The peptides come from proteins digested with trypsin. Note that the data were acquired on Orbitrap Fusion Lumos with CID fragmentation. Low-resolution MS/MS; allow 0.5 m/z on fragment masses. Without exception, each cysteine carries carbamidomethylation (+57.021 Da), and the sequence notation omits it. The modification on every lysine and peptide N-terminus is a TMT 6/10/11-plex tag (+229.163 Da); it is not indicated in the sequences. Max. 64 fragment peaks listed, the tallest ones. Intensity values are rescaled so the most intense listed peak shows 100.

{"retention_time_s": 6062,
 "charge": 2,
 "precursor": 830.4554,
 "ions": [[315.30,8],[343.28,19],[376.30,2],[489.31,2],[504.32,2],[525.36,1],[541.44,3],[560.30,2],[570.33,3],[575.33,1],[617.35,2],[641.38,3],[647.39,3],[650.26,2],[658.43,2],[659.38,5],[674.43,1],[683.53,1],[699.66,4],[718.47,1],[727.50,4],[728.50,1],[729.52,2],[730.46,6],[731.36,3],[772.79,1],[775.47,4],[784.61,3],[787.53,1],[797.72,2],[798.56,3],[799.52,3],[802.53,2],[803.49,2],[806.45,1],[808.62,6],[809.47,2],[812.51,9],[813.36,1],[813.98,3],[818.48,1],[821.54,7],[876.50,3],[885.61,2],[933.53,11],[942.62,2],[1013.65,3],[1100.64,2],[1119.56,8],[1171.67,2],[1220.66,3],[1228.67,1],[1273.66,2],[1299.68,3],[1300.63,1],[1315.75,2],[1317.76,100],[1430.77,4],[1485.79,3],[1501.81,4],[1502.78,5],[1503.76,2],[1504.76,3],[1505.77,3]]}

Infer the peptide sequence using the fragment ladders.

The precursor's neutral mass is 1658.896 Da, given m/z 830.4554 and charge 2+.

Here is the y series, read from the C-terminus and starting from water plus a proton (19.018):
y ion 489.31: +470.29 = a gap, perhaps K(+229.16) + L/I
y ion 647.39: +158.08 = a gap, perhaps A + S, or G + T
y ion 775.47: +128.08 = a gap, perhaps Q, or A + G
y ion 876.50: +101.03 = T
y ion 933.53: +57.03 = G
y ion 1119.56: +186.03 = W
y ion 1220.66: +101.10 = T
y ion 1317.76: +97.10 = P
Subtract the last y ion from the whole peptide (MH+): 342.14 = L/I with the terminal +229.16

b ions read from the N-terminal end; the starting point is a proton (1.007):
b1 343.28: +342.27 = L/I with the terminal +229.16
b3 541.44: +198.16 = a gap, perhaps P + T, or V + V
b4 727.50: +186.06 = W
b5 784.61: +57.11 = G
b7 942.62: +158.01 = a gap, perhaps A + S, or G + T
b8 1013.65: +71.03 = A
b9 1100.64: +86.99 = S
b10 1171.67: +71.03 = A
b11 1228.67: +57.00 = G
b12 1315.75: +87.08 = S
b14 1485.79: +170.04 = a gap, perhaps A + V, or G + L/I
Going from the last b ion to the whole peptide (MH+ minus water): 156.10 = R

Joining the ladders at b 942.62 and y 775.47: 57.18 = G

From these steps alone: LPTWGTGASAGS[gap 170.04]R. Any L could be I.

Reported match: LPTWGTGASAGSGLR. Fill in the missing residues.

The gap of 170.04 is GL, calculated 170.106.
Whole peptide: calculated 1658.894 Da, measured 1658.896.

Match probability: 0.99
Matched peaks: y5+ (489.31), y7+ (647.39), y9+ (775.47), y10+ (876.50), y11+ (933.53), y12+ (1119.56), y13+ (1220.66), y14+ (1317.76), y14++ (659.38), b1+ (343.28), b3+ (541.44), b4+ (727.50), b5+ (784.61), b7+ (942.62), b8+ (1013.65), b9+ (1100.64), b10+ (1171.67), b11+ (1228.67), b12+ (1315.75), b14+ (1485.79), y14-H2O+ (1299.68), a1+ (315.30), parent-H2O++ (821.54), b4+ iso1 (728.50)